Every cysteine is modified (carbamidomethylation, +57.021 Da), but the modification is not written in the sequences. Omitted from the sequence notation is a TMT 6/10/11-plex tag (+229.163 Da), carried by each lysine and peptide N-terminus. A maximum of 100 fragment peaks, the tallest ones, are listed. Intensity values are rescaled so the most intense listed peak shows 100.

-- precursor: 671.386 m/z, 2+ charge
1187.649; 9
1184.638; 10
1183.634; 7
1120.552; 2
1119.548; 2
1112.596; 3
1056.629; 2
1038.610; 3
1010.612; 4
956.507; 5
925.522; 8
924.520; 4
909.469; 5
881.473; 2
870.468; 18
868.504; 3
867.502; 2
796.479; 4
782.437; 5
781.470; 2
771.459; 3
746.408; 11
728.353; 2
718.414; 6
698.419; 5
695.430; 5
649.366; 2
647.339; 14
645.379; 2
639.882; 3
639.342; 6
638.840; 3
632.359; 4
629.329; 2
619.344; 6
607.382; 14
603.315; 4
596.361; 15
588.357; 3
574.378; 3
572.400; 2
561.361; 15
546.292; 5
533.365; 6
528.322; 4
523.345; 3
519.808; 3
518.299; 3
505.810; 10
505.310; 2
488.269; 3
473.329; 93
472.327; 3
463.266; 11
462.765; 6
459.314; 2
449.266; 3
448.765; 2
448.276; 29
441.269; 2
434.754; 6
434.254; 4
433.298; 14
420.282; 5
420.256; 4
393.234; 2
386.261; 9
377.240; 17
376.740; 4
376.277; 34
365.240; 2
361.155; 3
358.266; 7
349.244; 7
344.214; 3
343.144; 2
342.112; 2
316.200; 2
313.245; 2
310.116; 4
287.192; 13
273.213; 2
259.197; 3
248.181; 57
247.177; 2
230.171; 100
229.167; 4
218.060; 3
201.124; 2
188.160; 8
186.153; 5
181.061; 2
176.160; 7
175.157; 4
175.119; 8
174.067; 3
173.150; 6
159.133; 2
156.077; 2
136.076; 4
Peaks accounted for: 376.28 is y1 +K | 433.30 is y2 +G | 596.36 is y3 +Y | 695.43 is y4 +V | 796.48 is y5 +T | 956.51 is y6 +C | 287.19 is b1 +G | 386.26 is b2 +V | 546.29 is b3 +C | 647.34 is b4 +T | 746.41 is b5 +V | 909.47 is b6 +Y | 629.33 is b4-H2O | 259.20 is a1 | 358.27 is a2 | 518.30 is a3 | 619.34 is a4 | 718.41 is a5 | 881.47 is a6 | 136.08 is Y immonium | 230.17 is cleaved tag
Candidate peptides:
1. GVCTVYGK | confident
Monoisotopic mass: 1340.7528 Da; Bonds covered: 7 of 7; From protein: F-actin-capping protein subunit alpha-2 (Capza2, P47754); Species: Mus musculus; Measured neutral mass: 1340.757 Da; Termini: one end was not made by the enzyme

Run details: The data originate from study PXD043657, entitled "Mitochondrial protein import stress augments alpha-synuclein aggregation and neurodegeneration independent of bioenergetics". Sample from Mus musculus. Conditions of this sample: material: spinal cord, Triton X-100 insoluble fraction; extract: 0.5% Triton X-100 insoluble fraction. enzyme=trypsin. The experiment used Orbitrap Fusion Lumos as its mass spectrometer.